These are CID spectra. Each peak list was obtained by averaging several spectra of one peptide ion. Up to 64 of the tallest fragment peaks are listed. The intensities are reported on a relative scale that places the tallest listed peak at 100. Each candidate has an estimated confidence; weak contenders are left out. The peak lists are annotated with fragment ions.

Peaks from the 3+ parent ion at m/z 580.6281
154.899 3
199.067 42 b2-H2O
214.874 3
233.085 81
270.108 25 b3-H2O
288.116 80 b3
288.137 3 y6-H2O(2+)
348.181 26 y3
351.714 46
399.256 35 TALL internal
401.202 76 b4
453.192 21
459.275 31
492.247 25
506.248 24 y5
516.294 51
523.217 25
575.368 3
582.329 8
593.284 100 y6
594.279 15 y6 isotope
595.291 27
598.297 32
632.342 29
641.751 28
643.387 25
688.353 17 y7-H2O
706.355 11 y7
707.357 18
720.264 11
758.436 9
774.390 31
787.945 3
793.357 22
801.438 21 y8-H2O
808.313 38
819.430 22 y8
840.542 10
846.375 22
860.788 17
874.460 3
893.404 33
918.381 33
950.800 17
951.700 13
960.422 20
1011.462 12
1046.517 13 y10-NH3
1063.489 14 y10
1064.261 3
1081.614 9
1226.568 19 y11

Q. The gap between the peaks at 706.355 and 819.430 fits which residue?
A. The observed gap, 113.075, agrees with the residue mass of leucine or isoleucine (L/I), 113.084.

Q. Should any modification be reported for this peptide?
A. No, there is none to report.

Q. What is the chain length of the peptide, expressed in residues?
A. Its length is 16 residues.

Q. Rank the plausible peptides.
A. DTALLYDELLSSASNK
P(correct): 0.99

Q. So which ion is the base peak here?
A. m/z 593.284, ion y6, the last 6 residues (SSASNK), charge 1+.

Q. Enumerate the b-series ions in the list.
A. b3 and b4.

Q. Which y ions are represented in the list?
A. y3, y5, y6, y7, y8, y10 and y11.

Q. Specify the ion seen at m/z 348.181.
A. m/z 348.181 is y3: the last 3 residues (SNK), charge 1+.